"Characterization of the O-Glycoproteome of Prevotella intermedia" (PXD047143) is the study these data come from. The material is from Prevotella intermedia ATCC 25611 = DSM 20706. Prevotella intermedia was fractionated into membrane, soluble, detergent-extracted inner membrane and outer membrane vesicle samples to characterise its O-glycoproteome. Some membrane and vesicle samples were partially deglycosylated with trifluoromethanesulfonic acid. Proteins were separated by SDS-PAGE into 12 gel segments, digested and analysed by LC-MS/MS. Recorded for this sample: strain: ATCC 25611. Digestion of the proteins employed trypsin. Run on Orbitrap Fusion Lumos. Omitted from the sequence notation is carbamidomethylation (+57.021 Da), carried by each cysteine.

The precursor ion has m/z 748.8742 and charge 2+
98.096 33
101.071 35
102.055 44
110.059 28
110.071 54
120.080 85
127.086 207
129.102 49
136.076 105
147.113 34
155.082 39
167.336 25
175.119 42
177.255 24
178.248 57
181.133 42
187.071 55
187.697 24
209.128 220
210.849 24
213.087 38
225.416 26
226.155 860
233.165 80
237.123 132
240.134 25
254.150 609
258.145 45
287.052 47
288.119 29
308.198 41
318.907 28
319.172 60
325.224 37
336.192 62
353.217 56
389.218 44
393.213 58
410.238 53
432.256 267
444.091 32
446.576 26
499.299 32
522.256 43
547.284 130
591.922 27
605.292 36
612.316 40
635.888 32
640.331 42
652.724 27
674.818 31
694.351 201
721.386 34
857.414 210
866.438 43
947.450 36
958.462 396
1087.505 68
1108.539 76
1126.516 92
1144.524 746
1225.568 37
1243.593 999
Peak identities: y1 (175.119); y3 (319.172); y4 (432.256); y5 (547.284); y6 (694.351); y7 (857.414); y8 (958.462); y9 (1087.505); y10 (1144.524); y11 (1243.593); b1 (155.082); b2 (254.150); b3 (353.217); b4 (410.238); b6 (640.331); y10-H2O (1126.516); b2-NH3 (237.123); b3-NH3 (336.192); b4-NH3 (393.213); b5-NH3 (522.256); a1 (127.086); a2 (226.155); a3 (325.224); internal GE (187.071); internal LSG-H2O (240.134); internal LSG (258.145); internal GET (288.119); imm Q (101.071); imm E (102.055); imm F (120.080); imm Y (136.076)
Likeliest peptide: (+26.02)-QVVGETYFDLSGR
Confidence: 70%
Other possibilities: none close